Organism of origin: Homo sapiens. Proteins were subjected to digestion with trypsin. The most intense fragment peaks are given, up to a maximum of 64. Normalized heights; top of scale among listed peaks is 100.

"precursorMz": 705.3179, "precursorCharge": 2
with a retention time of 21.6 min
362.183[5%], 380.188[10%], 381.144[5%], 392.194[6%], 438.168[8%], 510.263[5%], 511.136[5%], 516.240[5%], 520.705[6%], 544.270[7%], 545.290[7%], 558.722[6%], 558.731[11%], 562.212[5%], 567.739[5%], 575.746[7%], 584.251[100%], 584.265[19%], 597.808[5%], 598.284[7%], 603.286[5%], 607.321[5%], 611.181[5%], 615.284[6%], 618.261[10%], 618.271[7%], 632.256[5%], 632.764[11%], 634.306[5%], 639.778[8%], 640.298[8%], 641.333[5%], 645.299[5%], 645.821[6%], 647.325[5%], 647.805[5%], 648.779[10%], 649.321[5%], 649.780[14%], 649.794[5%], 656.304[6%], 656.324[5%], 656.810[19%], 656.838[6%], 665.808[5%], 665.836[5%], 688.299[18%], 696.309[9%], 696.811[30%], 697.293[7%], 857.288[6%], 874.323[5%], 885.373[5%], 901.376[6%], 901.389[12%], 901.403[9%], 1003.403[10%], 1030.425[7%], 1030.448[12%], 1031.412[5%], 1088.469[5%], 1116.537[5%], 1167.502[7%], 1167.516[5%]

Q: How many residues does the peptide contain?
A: A total of 10 residues.

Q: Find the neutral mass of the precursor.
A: Take the m/z, subtract 1.00728, multiply what remains by 2, and you get 1408.621 Da.

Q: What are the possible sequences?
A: LEHEY[Phospho]IHNFK
ID confidence: confident

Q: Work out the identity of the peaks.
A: {"b3-H2O": 362.18, "b3": 380.19, "y4": 545.29, "b8++": 558.73, "y8-NH3++": 575.75, "y8++": 584.25, "b9++": 632.26, "y9-H2O++": 639.78, "y5-NH3": 641.33, "y9++": 648.78, "p-H3PO4++": 656.32, "p-H2O++": 696.31, "p-NH3++": 696.81, "y6": 901.40, "y7": 1030.45, "y8": 1167.50}

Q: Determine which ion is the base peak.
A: The ion at m/z 584.251 is y8++, corresponding to the last 8 residues (HEYIHNFK), charge 2+.

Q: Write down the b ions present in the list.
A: b3, b8 and b9.

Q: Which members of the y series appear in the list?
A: y4, y6, y7, y8 and y9.